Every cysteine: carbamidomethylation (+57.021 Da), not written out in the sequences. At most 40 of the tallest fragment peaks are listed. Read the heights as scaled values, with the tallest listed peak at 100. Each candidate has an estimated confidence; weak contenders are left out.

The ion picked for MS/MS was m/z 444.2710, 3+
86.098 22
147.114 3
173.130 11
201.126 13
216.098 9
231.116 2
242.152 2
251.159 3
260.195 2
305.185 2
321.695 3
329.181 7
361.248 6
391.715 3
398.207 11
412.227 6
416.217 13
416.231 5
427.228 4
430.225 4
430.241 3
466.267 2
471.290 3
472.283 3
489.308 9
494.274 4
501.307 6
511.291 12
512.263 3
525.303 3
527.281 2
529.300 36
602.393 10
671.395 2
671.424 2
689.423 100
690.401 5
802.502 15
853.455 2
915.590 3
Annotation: y1 (147.114), y2 (260.195), y3 (361.248), y4 (489.308), y5 (602.393), y6 (689.423), y7 (802.502), y8 (915.590), b2 (201.126), b4 (416.217), b5 (529.300), y4-H2O (471.290), y4-NH3 (472.283), y6-H2O (671.424), b4-H2O (398.207), b5-H2O (511.291), b5-NH3 (512.263), a2 (173.130), a5 (501.307), internal SQ (216.098), internal QI (242.152), internal SQI (329.181), L/I immonium (86.098)
Plausible peptides:
1) TVSQIISLQTLK [99%]
Modifications: none | Molecular formula: C59H107N15O19 | Bond coverage: 9 of 11 | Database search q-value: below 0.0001 | Neutral mass: 1329.791 Da

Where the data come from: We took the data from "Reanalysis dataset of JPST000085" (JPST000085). Biological source: Homo sapiens. Deep single-shot proteome profiling of a human induced pluripotent stem cell line using a two-meter monolithic silica C18 capillary column without prefractionation. There are no experimental groups; runs appear to be repeated analyses of three samples. iPSC (585A1) protein digest analysed without prefractionation on a 2-m monolithic silica C18 capillary column, TripleTOF 5600; searched with ProteinPilot, X!Tandem and Comet against UniProt/Swiss-Prot human, 1% FDR. Conditions of this sample: strain: 585A1 induced pluripotent stem cell line; material: cells. Digestion enzyme: trypsin. Instrument for these spectra: TripleTOF 5600.